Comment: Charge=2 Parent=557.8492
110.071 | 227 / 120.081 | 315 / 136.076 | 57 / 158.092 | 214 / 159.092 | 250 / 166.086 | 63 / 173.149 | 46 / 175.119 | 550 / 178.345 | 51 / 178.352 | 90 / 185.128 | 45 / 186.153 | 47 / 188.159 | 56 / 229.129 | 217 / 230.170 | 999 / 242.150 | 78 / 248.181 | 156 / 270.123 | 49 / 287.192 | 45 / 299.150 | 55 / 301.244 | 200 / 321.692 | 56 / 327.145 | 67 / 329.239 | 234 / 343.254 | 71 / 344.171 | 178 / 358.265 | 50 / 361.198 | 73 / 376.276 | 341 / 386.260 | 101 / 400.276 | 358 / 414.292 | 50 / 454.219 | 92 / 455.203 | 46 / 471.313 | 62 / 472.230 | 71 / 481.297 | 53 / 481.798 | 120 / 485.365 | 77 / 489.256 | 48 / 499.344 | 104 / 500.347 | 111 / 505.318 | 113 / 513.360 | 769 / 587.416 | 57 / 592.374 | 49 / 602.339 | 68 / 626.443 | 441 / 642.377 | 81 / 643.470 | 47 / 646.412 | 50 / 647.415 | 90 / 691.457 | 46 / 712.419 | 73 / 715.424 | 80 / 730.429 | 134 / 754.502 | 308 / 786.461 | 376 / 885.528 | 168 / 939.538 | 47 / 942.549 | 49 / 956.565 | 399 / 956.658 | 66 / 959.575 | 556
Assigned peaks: 158.09 -> y1-NH3, 159.09 -> imm(W), 175.12 -> y1, 185.13 -> AL internal, 230.17 -> tag ion, 242.15 -> IQ internal, 301.24 -> a1, 329.24 -> b1, 344.17 -> y2-NH3, 361.20 -> y2, 400.28 -> b2, 472.23 -> y3-NH3, 485.37 -> a3, 489.26 -> y3, 513.36 -> b3, 602.34 -> y4, 626.44 -> b4, 715.42 -> y5, 754.50 -> b5, 786.46 -> y6
Top candidate: (+229.16)-VALIQWR
Probability: 99%
Modified residues: a TMT 6/10/11-plex tag on the N-terminus
Mass error: -2.1 ppm
Matched intensity: 53%
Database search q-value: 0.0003
Stretches of unproven order: none

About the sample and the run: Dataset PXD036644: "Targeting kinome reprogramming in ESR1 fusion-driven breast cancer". Species in the dataset: Homo sapiens and Mus musculus. Conditions of this sample: material: patient-derived xenograft tumor; clinical group: ER-positive breast cancer; fraction: 04. Cleaved with trypsin. MS instrument: LTQ Orbitrap | fragmentation: HCD.